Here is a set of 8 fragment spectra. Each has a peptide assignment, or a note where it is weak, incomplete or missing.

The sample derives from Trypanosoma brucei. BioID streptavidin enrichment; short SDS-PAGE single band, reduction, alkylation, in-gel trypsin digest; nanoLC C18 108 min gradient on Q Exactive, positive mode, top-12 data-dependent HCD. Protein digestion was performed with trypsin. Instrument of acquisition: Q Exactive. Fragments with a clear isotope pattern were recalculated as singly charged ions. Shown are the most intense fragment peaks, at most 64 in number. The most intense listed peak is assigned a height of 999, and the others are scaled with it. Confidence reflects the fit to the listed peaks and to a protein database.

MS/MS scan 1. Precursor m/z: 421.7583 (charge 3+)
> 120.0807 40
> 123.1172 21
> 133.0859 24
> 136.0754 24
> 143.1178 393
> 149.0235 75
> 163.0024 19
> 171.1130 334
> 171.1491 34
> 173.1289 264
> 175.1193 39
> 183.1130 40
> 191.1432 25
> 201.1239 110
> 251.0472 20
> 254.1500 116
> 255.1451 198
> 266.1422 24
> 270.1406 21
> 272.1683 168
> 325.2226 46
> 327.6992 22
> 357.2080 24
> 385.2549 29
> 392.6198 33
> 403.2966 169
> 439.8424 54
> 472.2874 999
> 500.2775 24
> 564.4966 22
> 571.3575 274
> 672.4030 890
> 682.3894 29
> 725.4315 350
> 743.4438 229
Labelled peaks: none made
Assignment: unassigned

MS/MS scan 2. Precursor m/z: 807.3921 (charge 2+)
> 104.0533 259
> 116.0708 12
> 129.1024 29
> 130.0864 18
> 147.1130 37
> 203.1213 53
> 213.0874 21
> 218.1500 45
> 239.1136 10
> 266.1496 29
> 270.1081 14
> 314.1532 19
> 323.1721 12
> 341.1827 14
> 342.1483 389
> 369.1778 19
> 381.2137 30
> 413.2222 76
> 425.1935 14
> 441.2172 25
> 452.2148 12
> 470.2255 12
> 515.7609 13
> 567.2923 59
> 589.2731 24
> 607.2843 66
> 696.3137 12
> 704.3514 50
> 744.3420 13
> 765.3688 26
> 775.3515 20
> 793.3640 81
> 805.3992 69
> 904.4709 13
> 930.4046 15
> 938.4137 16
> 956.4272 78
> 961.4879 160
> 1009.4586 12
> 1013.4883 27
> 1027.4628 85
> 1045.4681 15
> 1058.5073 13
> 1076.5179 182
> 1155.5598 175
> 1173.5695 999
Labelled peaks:
y5 567.29
y9 956.43
y9-H2O 938.41
b3-H2O 314.15
Assignment: APYAVVGAC(cam)SAATYGR 50%

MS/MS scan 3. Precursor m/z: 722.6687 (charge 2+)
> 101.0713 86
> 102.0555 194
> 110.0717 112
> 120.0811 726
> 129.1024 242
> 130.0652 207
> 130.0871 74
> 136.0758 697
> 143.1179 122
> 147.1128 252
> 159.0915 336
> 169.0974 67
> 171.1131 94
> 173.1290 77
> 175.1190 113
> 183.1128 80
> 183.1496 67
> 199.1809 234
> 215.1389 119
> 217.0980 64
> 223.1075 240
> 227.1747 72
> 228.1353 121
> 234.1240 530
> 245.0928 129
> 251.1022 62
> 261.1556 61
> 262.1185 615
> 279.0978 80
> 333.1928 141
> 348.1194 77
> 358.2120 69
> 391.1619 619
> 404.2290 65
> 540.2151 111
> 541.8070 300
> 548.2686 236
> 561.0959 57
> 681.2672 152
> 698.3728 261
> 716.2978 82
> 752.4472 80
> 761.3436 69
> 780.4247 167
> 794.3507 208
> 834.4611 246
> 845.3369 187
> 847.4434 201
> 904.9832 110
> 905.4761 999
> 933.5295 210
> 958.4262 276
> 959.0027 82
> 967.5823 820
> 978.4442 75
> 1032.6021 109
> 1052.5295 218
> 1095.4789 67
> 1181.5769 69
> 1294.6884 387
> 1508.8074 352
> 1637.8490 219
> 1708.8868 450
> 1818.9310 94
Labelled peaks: none made
Assignment: unidentified

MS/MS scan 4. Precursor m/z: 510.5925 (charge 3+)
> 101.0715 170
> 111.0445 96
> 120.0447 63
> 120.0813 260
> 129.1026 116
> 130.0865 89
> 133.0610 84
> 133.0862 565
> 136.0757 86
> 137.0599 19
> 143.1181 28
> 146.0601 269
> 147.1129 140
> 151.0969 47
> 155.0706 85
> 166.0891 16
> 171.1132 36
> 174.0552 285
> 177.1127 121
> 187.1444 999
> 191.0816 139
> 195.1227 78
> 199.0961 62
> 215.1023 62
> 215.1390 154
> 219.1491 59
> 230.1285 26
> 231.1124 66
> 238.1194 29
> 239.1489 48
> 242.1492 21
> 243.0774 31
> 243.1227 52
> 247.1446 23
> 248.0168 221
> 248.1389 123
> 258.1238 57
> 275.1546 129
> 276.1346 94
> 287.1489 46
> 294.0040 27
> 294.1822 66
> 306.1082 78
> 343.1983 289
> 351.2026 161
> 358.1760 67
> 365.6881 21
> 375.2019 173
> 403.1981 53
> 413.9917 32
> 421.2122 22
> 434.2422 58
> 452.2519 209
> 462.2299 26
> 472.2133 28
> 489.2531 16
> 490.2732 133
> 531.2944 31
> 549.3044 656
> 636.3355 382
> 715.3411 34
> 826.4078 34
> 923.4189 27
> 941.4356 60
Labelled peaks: none made
Assignment: unknown

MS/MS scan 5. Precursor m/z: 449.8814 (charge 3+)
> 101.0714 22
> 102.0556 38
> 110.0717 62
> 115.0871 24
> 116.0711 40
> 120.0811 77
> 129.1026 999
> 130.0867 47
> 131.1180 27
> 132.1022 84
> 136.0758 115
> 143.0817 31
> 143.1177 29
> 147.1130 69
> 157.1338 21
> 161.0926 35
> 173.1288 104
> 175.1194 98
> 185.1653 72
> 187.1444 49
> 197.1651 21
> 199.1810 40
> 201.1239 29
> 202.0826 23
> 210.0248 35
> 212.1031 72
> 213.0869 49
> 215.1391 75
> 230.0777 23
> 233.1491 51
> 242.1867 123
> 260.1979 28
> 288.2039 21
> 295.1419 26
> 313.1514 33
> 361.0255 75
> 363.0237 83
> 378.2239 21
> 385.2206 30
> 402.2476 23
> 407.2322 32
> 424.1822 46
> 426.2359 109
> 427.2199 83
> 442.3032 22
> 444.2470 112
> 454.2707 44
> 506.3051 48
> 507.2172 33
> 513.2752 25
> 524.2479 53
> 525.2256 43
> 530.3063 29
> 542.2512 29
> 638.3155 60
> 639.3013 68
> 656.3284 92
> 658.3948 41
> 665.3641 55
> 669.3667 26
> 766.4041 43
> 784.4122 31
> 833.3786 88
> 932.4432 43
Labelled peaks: none made
Assignment: unknown

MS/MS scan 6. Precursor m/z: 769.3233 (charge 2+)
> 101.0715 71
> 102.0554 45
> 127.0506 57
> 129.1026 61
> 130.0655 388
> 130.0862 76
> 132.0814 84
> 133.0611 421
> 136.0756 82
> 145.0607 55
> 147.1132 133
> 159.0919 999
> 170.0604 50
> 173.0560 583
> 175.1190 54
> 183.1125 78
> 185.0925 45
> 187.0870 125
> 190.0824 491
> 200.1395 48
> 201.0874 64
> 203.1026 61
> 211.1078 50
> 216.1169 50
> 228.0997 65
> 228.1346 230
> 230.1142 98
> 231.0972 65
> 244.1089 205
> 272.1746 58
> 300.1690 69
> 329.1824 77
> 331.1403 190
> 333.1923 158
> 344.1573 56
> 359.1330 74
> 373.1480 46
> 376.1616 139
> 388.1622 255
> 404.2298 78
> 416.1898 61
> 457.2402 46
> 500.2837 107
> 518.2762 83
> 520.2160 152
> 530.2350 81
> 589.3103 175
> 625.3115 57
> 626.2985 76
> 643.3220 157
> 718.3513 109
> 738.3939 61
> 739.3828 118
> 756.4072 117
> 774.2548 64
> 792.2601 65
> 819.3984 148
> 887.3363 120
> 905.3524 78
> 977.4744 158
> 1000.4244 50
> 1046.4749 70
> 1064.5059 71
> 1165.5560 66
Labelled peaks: none made
Assignment: unknown

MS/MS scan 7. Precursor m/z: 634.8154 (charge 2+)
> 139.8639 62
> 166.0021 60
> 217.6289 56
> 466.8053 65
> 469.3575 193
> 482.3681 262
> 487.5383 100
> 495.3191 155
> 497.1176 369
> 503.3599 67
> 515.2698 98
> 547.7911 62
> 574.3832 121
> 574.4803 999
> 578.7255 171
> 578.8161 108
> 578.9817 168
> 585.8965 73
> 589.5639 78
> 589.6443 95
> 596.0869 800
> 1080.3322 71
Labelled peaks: none made
Assignment: no peptide assigned

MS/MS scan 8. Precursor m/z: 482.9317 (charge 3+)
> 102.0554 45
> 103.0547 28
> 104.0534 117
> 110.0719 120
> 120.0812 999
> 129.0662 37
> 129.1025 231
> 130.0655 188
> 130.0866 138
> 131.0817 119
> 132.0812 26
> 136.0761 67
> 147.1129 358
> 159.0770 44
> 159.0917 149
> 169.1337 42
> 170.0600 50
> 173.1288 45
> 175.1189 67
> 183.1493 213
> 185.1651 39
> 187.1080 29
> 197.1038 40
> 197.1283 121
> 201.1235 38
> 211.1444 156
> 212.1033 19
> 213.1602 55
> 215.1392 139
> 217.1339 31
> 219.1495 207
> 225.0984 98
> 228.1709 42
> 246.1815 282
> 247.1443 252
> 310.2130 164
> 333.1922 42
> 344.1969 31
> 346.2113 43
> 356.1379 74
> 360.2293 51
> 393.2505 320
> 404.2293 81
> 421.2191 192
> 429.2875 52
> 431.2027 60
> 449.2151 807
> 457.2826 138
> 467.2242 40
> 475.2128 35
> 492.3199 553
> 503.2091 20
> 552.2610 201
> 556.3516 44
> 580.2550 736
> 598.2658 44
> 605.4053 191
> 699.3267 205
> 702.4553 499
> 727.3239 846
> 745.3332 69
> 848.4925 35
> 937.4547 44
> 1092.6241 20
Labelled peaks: none made
Assignment: no peptide assigned